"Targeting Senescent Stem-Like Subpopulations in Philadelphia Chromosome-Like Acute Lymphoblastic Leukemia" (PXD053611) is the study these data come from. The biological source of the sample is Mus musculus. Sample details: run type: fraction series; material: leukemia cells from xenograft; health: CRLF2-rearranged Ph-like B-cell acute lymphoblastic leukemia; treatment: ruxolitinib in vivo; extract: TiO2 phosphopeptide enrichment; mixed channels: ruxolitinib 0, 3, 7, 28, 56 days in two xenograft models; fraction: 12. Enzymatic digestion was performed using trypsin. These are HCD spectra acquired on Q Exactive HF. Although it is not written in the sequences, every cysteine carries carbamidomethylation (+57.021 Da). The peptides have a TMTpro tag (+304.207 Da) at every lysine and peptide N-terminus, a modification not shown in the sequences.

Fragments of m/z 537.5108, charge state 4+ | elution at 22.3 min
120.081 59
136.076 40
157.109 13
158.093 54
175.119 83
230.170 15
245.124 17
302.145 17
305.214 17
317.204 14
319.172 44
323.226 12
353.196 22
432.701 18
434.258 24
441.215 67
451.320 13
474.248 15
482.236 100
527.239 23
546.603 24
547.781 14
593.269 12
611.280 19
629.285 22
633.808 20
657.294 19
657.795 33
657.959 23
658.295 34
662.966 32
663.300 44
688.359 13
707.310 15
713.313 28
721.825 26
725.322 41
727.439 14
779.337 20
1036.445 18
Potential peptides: {"ERDQGGFGDRNEYGSR": 0.99}
Calculated monoisotopic mass: 2146.0112 Da
Explained intensity: 82%
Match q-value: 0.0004
Taxon: Mus musculus
Measured neutral mass: 2146.014 Da
Labelled peaks:
120.081 imm(F)
136.076 imm(Y)
157.109 y1-H2O
158.093 y1-NH3
175.119 y1
245.124 y2-NH3
302.145 y3-NH3
305.214 cleaved tag
319.172 y3
353.196 b3++
432.701 y7-NH3++
434.258 b1
441.215 y7++
474.248 b6++
482.236 y4
527.239 y9++
547.781 b7++
593.269 y5-H2O
611.280 y5
629.285 y11++
633.808 b9++
657.795 y12++
658.295 y12++ M+1
688.359 b3-NH3
707.310 y6-H2O
713.313 y13-NH3++
721.825 y13++
725.322 y6
779.337 y14++
1036.445 y9-NH3